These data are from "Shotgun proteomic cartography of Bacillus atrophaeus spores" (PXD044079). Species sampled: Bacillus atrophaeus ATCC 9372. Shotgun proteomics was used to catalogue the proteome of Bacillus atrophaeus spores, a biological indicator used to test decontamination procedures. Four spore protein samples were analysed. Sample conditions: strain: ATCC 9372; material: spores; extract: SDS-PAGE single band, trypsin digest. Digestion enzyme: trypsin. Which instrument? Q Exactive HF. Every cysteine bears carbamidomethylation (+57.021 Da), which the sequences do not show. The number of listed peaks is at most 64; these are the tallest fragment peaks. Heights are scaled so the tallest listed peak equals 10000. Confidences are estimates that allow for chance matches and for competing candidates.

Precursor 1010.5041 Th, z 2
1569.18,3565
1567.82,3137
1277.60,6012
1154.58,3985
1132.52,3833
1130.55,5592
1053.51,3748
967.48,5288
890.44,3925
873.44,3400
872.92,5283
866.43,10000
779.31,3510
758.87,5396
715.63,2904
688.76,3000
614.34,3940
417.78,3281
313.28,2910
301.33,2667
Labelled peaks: 866.43: y7 | 967.48: y8 | 1130.55: y9 | 1277.60: y10 | 614.34: b6 | 890.44: b8 | 1053.51: b9 | 1154.58: b10 | 758.87: b13++ | 872.92: b15++ | 873.44: b8-NH3
Interpretation: KGITDVEFYTPQHVEEK
Confidence in the match: fairly high, 90%
Next best: -
Formula: C91H138N22O30; Calculated monoisotopic mass: 2018.9949 Da; Bonds covered: 7 of 16; Protein: DNA polymerase I (polA, A0ABN3ZCW4); Location: 154-170; Taxon: Bacillus atrophaeus; Observed mass: 2018.994 Da; Residues the ladder does not order: K1-V6, P11-H13, V14-E15, E16-K17